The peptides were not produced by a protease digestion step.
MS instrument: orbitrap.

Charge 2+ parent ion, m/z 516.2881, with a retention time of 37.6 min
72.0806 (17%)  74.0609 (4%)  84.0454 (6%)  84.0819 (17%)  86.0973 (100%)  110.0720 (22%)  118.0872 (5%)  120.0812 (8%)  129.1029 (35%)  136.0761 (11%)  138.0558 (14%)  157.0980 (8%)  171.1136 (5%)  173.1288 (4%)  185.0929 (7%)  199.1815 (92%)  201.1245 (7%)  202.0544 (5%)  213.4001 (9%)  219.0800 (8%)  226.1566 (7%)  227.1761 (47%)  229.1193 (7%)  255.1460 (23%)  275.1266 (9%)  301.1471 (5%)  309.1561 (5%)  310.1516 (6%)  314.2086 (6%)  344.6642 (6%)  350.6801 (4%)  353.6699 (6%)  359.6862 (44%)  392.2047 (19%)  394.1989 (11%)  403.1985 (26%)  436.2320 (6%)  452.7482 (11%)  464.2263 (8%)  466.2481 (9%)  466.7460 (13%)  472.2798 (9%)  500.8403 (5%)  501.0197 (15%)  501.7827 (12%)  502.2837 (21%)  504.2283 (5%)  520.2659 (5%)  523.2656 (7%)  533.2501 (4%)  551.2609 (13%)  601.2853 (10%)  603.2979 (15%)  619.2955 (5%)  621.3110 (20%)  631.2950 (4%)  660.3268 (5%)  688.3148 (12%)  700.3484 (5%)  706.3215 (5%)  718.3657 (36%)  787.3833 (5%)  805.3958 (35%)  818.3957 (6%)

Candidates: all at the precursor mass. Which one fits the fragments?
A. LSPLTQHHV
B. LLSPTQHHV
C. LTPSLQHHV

LLSPTQHHV, labeled B. b and y ion matches: 6 for A, 11 for B and 4 for C.

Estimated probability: 99%
Interpreted peaks: 72.08 V immonium | 74.06 T immonium | 84.05 Q-NH3 immonium | 86.10 L/I immonium | 110.07 H immonium | 118.09 y1 | 157.10 internal SP-CO | 173.13 internal LS-CO | 185.09 internal SP | 199.18 a2 | 201.12 internal LS | 227.18 b2 | 255.15 y2 | 275.13 internal HH | 314.21 b3 | 350.68 y6-H2O²⁺ | 359.69 y6²⁺ | 392.20 y3 | 394.20 y7-H2O²⁺ | 403.20 y7²⁺ | 464.23 internal PTQH | 520.27 y4 | 601.29 internal PTQHH | 603.30 y5-H2O | 621.31 y5 | 700.35 y6-H2O | 718.37 y6 | 787.38 y7-H2O | 805.40 y7